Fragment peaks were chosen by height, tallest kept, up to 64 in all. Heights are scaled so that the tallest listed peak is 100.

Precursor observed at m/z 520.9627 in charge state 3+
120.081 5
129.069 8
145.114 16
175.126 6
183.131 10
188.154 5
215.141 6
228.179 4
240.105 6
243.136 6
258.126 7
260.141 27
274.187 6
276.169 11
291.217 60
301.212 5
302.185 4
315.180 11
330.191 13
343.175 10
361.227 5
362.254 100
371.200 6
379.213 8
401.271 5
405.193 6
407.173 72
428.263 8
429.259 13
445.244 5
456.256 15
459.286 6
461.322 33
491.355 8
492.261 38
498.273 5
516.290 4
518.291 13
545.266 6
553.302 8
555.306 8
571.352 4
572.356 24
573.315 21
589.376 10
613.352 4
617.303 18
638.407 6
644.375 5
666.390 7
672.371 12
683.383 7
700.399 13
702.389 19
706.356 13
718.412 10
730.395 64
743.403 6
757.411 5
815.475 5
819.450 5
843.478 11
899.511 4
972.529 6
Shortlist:
#1 (itraq4)-DM(ox)LPILEQVAK(itraq4) - near certain
Theoretical neutral mass: 1559.8837 Da | Mass error: -11.1 ppm | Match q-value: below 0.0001 | Order not fixed by the main ion series: L3-P4
Assigned peaks: 215.141 = int. LE-28 | 243.136 = int. LE | 260.141 = b1 | 274.187 = y1-17 | 291.217 = y1 | 343.175 = b2-64 | 362.254 = y2 | 407.173 = b2 | 456.256 = b3-64 | 461.322 = y3 | 492.261 = a3 | 572.356 = y4-17 | 589.376 = y4 | 617.303 = b4 | 700.399 = y5-18 | 718.412 = y5 | 730.395 = b5 | 843.478 = b6 | 972.529 = b7

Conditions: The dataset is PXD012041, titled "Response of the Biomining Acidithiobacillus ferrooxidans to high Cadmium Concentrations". Organism of origin: Acidithiobacillus ferrooxidans ATCC 53993. Sample details: strain: ATCC 53993; material: cells; itraq mix: control (114), adapted to 100 mM CdSO4 (115), 60 min shock in 75 mM CdSO4 (116). Proteins were subjected to digestion with trypsin. The data come from TripleTOF 5600.